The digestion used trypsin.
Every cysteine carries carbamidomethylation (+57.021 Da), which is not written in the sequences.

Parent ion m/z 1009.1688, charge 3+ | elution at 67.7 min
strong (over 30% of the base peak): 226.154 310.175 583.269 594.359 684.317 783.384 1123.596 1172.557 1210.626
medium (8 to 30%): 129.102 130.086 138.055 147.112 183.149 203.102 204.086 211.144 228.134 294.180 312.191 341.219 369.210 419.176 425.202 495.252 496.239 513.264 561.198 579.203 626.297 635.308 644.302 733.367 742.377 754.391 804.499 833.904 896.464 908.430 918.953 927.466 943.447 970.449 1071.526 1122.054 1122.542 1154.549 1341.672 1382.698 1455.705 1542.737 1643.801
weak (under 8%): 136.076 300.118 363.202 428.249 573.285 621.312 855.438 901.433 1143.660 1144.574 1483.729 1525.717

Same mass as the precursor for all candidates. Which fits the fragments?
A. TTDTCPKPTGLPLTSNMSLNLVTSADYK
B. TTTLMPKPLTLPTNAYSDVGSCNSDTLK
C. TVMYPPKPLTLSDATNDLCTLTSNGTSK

Candidate A, TTDTCPKPTGLPLTSNMSLNLVTSADYK.

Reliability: almost certain, 99%
Peak labels: y1 (147.112) | y2 (310.175) | y3 (425.202) | y4 (496.239) | y5 (583.269) | y6 (684.317) | y7 (783.384) | y8 (896.464) | y10 (1123.596) | y11 (1210.626) | y12 (1341.672) | y13 (1455.705) | y14 (1542.737) | y15 (1643.801) | y17++ (927.466) | b2 (203.102) | b4 (419.176) | b5 (579.203) | b11 (1172.557) | b12++ (635.308) | b13 (1382.698) | b14 (1483.729) | b14++ (742.377) | b17++ (908.430) | b21++ (1122.054) | y1-H2O (129.102) | y1-NH3 (130.086) | y14-NH3 (1525.717) | y17-NH3++ (918.953) | b3-H2O (300.118) | b5-H2O (561.198) | b11-H2O (1154.549) | b12-H2O++ (626.297) | b14-H2O++ (733.367) | b16-H2O++ (833.904) | a11 (1144.574) | internal LP-CO (183.149) | internal LP (211.144) | internal PK (226.154) | internal LN (228.134) | internal PLT-H2O (294.180) | internal PLT (312.191) | internal LNL (341.219) | internal PTGL (369.210) | internal SLNL (428.249) | internal PLTSN (513.264) | internal PKPTGL (594.359) | internal PLTSNM (644.302) | immonium Y (136.076) | b21++ isotope (1122.542)